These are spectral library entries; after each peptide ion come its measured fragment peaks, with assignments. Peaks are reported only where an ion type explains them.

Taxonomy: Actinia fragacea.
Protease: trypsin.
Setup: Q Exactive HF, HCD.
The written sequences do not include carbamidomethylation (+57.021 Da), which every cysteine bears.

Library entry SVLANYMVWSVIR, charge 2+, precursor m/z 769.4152
136.076 [1328] "imm(Y)" / 159.113 [7368] "a2"
175.119 [2200] "y1" / 185.129 [1412] "int(LA)"
187.108 [10000] "b2" / 288.204 [1256] "y2"
299.172 [2061] "int(LAN)" / 300.192 [5410] "b3"
349.151 [773] "int(ANY)" / 371.229 [1053] "b4"
387.272 [786] "y3" / 468.244 [1260] "b5-NH3"
474.304 [3049] "y4" / 660.383 [6875] "y5"
759.451 [6582] "y6" / 890.492 [9722] "y7"
1053.554 [6641] "y8" / 1167.598 [8647] "y9"
1221.609 [1058] "y10-NH3" / 1238.635 [7988] "y10"
1351.719 [3142] "y11"
Probability correct: 0.99